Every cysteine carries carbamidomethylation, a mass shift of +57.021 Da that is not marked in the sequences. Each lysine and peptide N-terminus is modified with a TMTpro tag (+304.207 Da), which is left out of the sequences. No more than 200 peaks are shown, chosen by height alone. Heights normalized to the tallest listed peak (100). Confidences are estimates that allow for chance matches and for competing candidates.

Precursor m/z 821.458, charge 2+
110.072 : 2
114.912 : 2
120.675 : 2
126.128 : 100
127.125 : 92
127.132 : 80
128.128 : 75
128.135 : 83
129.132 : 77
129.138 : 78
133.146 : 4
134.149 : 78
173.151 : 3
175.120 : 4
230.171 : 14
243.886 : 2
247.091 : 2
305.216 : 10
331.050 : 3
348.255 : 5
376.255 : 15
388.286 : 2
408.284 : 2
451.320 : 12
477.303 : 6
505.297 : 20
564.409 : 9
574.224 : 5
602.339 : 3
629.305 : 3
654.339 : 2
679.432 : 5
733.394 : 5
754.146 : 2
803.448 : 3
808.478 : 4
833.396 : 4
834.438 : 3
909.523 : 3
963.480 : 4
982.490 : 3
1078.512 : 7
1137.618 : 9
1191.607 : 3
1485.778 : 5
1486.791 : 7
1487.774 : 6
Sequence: AEPMTEDLK
Certainty: 0.99
Modified residues: only the fixed ones | Chemical formula: C59[13C]14H122N12[15N]4O23S | Share of listed intensity explained: 92% | Cleavages seen: 8 of 8 | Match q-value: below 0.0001 | Precursor neutral mass: 1640.901 Da
Fragment ions:
| m/z | ion |
|---|---|
| 451.320 | y1 |
| 564.409 | y2 |
| 679.432 | y3 |
| 808.478 | y4 |
| 909.523 | y5 |
| 1137.618 | y7 |
| 376.255 | b1 |
| 505.297 | b2 |
| 602.339 | b3 |
| 733.394 | b4 |
| 834.438 | b5 |
| 963.480 | b6 |
| 1078.512 | b7 |
| 1191.607 | b8 |
| 348.255 | a1 |
| 477.303 | a2 |
| 574.224 | internal-PMTED |
| 305.216 | cleaved tag |
| 126.128 | tag reporter |
| 127.125 | tag reporter |
| 127.132 | tag reporter |
| 128.128 | tag reporter |
| 128.135 | tag reporter |
| 129.132 | tag reporter |
| 129.138 | tag reporter |
| 133.146 | tag reporter |
| 134.149 | tag reporter |

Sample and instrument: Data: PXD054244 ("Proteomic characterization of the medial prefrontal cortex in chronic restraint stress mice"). Species of origin: Mus musculus. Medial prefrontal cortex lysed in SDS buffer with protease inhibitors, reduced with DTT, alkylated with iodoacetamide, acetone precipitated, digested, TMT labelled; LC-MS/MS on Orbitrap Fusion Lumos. Sample conditions: material: medial prefrontal cortex. Digest: trypsin. Tandem mass spectra were obtained on Orbitrap Fusion Lumos.